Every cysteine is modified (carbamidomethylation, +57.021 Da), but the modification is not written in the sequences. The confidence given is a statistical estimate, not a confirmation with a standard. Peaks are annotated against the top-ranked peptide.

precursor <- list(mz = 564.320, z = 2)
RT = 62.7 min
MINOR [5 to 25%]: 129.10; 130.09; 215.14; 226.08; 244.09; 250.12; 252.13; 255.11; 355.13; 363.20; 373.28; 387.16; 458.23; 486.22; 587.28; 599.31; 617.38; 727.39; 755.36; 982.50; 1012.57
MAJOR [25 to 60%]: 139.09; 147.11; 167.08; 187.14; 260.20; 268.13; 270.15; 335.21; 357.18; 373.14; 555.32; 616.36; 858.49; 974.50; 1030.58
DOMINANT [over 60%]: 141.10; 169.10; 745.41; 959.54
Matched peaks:
147.11: y1
260.20: y2
373.28: y3
616.36: y5
745.41: y6
858.49: y7
959.54: y8
1030.58: y9
169.10: b2
270.15: b3
755.36: b7
129.10: y1-H2O
130.09: y1-NH3
727.39: y6-H2O
1012.57: y9-H2O
252.13: b3-H2O
141.10: a2
555.32: parent-H2O^2+
187.14: int TI-CO
215.14: int TI
226.08: int EN-H2O
244.09: int EN
355.13: int ENE-H2O
357.18: int IEN
373.14: int ENE
458.23: int TIEN
486.22: int IENE
Proposed peptides:
1. PATIENELIK: 99%
Mods: none | Chemical formula: C50H86N12O17 | Theoretical neutral mass: 1126.6234 Da | Share of listed intensity explained: 74% | Bonds covered: 8 of 9 | Source protein: Mesencephalic astrocyte-derived neurotrophic factor (MANF, P55145) | Residues whose order the peaks leave open: N6-E7

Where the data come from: Sample source (organism): Homo sapiens. For these spectra the fragmentation method was HCD.